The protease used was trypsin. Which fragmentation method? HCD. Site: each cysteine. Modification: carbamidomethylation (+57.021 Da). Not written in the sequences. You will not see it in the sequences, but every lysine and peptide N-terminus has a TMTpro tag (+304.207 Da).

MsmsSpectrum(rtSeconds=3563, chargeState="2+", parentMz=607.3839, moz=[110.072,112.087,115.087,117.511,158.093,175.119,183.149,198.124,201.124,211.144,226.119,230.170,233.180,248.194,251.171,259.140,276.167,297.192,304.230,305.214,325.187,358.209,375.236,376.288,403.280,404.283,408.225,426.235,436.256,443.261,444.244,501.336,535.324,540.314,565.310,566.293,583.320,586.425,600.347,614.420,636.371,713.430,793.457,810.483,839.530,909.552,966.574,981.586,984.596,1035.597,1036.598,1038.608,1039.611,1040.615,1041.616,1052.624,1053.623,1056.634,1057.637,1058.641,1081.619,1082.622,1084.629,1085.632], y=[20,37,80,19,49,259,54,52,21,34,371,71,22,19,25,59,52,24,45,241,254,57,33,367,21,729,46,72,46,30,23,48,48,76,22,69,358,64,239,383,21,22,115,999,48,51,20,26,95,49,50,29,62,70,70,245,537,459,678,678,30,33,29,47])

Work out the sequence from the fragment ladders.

The uncharged mass of the precursor at m/z 607.3839 (2+) is 1212.753 Da.

y series from the C-terminal end, starting value H2O + H+ (19.018):
y1 175.119: +156.101 = R
y2 276.167: +101.048 = T
y3 375.236: +99.069 = V
y5 600.347: +225.111 = perhaps P + Q (order unknown)
y6 713.430: +113.083 = L/I
y7 810.483: +97.053 = P
Subtracting the last y ion from MH+: 403.28 = V with the terminal +304.21

b ions: N-terminus first, starting mass one proton (1.007):
b1 404.283: +403.276 = V with the terminal +304.21
b2 501.336: +97.053 = P
b3 614.420: +113.084 = L/I
b5 839.530: +225.110 = perhaps P + Q (order unknown)
MH+ minus water minus the last b ion: 356.22 = a stretch that the mass alone does not identify

These singly charged ions give only part of the sequence: VPL[225.110]VTR. Read L as L or I.

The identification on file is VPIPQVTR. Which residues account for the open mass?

225.110 Da is PQ, whose residues add up to 225.111.
Calculated mass 1212.751 Da; observed 1212.753 Da.

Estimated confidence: firm
Ion assignments: 810.483 is y7; 404.283 is b1; 614.420 is b3; 226.119 is PQ internal; 376.288 is a1; 583.320 is y5-NH3; 175.119 is y1; 325.187 is PQV internal; 305.214 is whole tag; 600.347 is y5; 793.457 is y7-NH3; 426.235 is PQVT internal; 586.425 is a3; 259.140 is y2-NH3; 358.209 is y3-NH3; 183.149 is PI-CO internal; 198.124 is PQ-CO internal; 276.167 is y2; 158.093 is y1-NH3; 501.336 is b2; 535.324 is PIPQV internal; 839.530 is b5; 436.256 is PIPQ internal; 112.087 is R-NH3 immonium; 211.144 is PI internal; 375.236 is y3; 713.430 is y6; 636.371 is PIPQVT internal; 201.124 is VT internal